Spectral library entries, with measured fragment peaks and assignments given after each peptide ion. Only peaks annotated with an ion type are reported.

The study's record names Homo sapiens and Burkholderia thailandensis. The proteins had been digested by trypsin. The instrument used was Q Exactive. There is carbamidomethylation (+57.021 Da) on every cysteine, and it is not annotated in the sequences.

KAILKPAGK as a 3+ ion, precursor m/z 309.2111
101.108 Th, 3 <a1>
129.102 Th, 100 <y1-H2O>
130.086 Th, 7 <y1-NH3>
141.102 Th, 5 <internal-PA-CO>
147.113 Th, 9 <y1>
157.134 Th, 16 <internal-AI-CO>
169.097 Th, 7 <internal-PA>
182.129 Th, 3 <b2-H2O>
183.113 Th, 16 <b2-NH3>
185.129 Th, 6 <internal-AI>
186.123 Th, 6 <y2-H2O>
186.616 Th, 37 <y4^2>
200.139 Th, 2 <b2>
204.134 Th, 22 <y2>
226.119 Th, 5 <internal-PAG>
242.186 Th, 5 <internal-LK>
275.171 Th, 20 <y3>
285.227 Th, 2 <a3>
295.212 Th, 4 <b3-H2O>
296.196 Th, 16 <b3-NH3>
303.536 Th, 8 <precursor-NH3^3>
303.869 Th, 9 <precursor-NH3^3 isotope>
307.206 Th, 2 <y6^2>
313.223 Th, 6 <b3>
354.212 Th, 4 <y4-H2O>
363.748 Th, 2 <y7^2>
372.224 Th, 44 <y4>
398.314 Th, 4 <a4>
399.266 Th, 4 <y8^2>
409.281 Th, 3 <b4-NH3>
426.308 Th, 6 <b4>
500.320 Th, 6 <y5>
613.405 Th, 8 <y6>
Estimated confidence: near certain

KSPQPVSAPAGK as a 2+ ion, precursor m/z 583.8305
101.071 Th, 16 <immonium Q>
101.108 Th, 4 <a1>
129.102 Th, 47 <y1-H2O>
130.086 Th, 4 <y1-NH3>
147.113 Th, 8 <y1>
186.124 Th, 5 <y2-H2O>
187.108 Th, 5 <y2-NH3>
198.124 Th, 17 <b2-H2O>
204.134 Th, 9 <y2>
216.135 Th, 6 <b2>
226.119 Th, 58 <internal-PQ>
363.711 Th, 4 <y8^2>
372.223 Th, 29 <y4>
418.731 Th, 4 <y9-H2O^2>
424.216 Th, 3 <b4-NH3>
441.242 Th, 7 <b4>
467.752 Th, 4 <y10-NH3^2>
476.267 Th, 44 <y10^2>
519.783 Th, 9 <y11^2>
530.295 Th, 12 <y6>
574.824 Th, 7 <precursor-H2O^2>
575.319 Th, 11 <precursor-NH3^2>
629.355 Th, 5 <y7>
726.414 Th, 100 <y8>
795.432 Th, 6 <b8>
837.447 Th, 4 <y9-NH3>
951.525 Th, 20 <y10>
1038.546 Th, 9 <y11>
Estimated confidence: near certain

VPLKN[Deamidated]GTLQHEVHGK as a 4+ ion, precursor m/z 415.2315
101.071 Th, 8 <immonium Q>
110.072 Th, 34 <immonium H>
129.102 Th, 100 <y1-H2O>
130.087 Th, 13 <y1-NH3>
147.113 Th, 17 <y1>
169.133 Th, 7 <a2>
186.124 Th, 11 <y2-H2O>
197.129 Th, 9 <b2>
204.134 Th, 49 <y2>
211.144 Th, 27 <b4-NH3^2>
339.240 Th, 8 <internal-PLK>
341.191 Th, 27 <y3>
353.684 Th, 18 <y6^2>
390.462 Th, 14 <y14^4>
390.715 Th, 16 <y14^4 isotope>
408.709 Th, 7 <y7-H2O^2>
440.262 Th, 15 <y4>
454.267 Th, 16 <internal-PLKN[Deamidated]>
474.259 Th, 10 <y8^2>
520.283 Th, 45 <y14^3>
520.618 Th, 56 <y14^3 isotope>
544.286 Th, 13 <y10-H2O^2>
551.296 Th, 7 <y5-H2O>
553.292 Th, 24 <y10^2>
553.792 Th, 25 <y10^2 isotope>
569.302 Th, 18 <y5>
601.801 Th, 9 <y11-H2O^2>
610.804 Th, 48 <y11^2>
666.345 Th, 14 <y12-NH3^2>
674.852 Th, 28 <y12^2>
675.354 Th, 33 <y12^2 isotope>
706.365 Th, 30 <y6>
731.393 Th, 11 <y13^2>
731.898 Th, 13 <y13^2 isotope>
1220.594 Th, 8 <y11>
Estimated confidence: near certain